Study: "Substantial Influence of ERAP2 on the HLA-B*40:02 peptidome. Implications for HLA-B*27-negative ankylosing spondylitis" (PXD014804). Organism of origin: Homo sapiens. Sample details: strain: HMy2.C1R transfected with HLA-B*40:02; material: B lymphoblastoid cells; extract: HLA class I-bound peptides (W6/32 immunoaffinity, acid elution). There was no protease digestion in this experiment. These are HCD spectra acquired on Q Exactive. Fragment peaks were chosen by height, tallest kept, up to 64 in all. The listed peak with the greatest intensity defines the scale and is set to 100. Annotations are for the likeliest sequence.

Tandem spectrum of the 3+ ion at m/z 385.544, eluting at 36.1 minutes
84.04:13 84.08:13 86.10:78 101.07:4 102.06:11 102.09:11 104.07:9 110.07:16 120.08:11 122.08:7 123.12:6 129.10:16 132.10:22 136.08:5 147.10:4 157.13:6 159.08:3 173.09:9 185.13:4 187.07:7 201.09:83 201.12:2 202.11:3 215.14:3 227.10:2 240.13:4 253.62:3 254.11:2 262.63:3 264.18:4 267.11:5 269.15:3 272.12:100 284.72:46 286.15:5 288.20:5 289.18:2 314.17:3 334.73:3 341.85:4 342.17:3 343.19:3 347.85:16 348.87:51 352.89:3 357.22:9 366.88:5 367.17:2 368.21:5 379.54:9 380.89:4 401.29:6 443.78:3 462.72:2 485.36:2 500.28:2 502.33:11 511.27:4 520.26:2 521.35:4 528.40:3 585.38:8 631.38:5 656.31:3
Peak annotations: immonium E-H2O (84.04), immonium K-NH3 (84.08), immonium L/I (86.10), immonium E (102.06), immonium H (110.07), y1 (132.10), b4-H2O²⁺ (253.62), b4-NH3²⁺ (254.11), b4²⁺ (262.63), b2 (267.11), y2 (288.20), prec-H2O³⁺ (379.54), y3 (401.29), y8-H2O²⁺ (500.28), y4 (502.33), y5 (631.38)
Sequences that fit:
1. HEKEETLRL [0.99]
Modified residues: none
Monoisotopic mass: 1153.6091 Da
Explained intensity: 29%
Order taken from the database: H1-E2, K3-E4